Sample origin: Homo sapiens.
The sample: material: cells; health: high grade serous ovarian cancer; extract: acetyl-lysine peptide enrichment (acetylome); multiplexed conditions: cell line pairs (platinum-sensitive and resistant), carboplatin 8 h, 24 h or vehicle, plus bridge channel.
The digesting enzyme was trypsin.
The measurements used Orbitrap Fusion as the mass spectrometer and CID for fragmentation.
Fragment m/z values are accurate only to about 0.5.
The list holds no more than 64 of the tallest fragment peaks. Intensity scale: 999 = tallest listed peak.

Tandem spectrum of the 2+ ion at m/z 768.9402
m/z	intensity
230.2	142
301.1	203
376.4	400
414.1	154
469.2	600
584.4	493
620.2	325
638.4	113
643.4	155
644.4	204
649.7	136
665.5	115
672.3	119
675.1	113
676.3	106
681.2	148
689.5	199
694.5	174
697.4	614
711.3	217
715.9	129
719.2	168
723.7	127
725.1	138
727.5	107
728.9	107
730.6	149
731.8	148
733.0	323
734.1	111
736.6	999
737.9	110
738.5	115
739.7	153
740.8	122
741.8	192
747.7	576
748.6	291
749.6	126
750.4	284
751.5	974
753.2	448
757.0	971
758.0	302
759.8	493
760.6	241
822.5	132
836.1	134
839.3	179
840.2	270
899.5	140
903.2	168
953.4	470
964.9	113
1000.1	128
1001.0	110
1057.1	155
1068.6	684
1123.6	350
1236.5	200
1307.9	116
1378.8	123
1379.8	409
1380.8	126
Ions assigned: 469.2 -> y3; 840.2 -> y7; 953.4 -> y8; 1123.6 -> y9; 1236.5 -> y10; 301.1 -> b1; 414.1 -> b2; 697.4 -> b4; 839.3 -> b6; 1068.6 -> b8; 681.2 -> y5-NH3; 750.4 -> b5-H2O; 822.5 -> b6-NH3; 584.4 -> b3 or y4; 759.8 -> p-H2O++
Top candidate: (tmt)-AIK(ac)LAANDFFR (99%)
PTMs: a TMT 6/10/11-plex tag on the N-terminus and acetylation on K3
Precursor mass error: -0.3 ppm
Cleavages seen: 6 of 10
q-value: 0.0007
Precursor neutral mass: 1535.866 Da
Order not fixed by the main ion series: N7-D8, F9-R11